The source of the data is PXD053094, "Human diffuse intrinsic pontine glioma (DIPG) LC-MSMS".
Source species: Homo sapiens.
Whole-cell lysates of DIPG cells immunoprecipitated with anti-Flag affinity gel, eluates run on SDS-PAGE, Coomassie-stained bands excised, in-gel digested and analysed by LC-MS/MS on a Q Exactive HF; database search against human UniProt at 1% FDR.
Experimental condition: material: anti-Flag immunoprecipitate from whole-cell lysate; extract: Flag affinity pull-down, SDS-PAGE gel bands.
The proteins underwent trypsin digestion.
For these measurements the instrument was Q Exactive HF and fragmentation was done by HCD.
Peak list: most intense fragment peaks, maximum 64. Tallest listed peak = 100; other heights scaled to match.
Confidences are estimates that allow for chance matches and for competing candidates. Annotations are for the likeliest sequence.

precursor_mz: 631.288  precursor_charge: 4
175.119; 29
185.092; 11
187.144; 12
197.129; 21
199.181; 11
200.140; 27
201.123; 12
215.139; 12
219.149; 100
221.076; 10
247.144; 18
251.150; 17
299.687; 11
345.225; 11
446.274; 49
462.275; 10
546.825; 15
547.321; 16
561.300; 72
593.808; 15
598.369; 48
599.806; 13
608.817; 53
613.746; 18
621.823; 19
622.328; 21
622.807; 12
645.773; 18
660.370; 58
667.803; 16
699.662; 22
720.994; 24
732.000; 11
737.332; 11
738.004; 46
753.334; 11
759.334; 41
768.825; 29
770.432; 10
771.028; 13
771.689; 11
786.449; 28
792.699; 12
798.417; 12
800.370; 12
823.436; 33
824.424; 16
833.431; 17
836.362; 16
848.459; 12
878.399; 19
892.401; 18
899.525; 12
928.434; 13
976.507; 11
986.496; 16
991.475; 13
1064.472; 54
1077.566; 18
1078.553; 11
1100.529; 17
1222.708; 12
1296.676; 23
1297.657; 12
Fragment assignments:
a2: 219.149
y5: 561.300
y6: 660.370
y4: 446.274
y20^3: 759.334
y7: 823.436
y1: 175.119
b14^2: 768.825
y19^3: 720.994
y11: 1296.676
b2: 247.144
b11^2: 613.746
y9: 1100.529
y8: 986.496
y3: 345.225
Leading candidate: FVDGLM[Oxidation]IHSGDPVNYYVDTAVR with a calcium ion in place of two protons (+37.947 Da); the site is not settled
Estimated probability: 90%
Protein match: Small ribosomal subunit protein uS3 (RPS3, P23396); Protein positions: 152-173; Protein's organism: Homo sapiens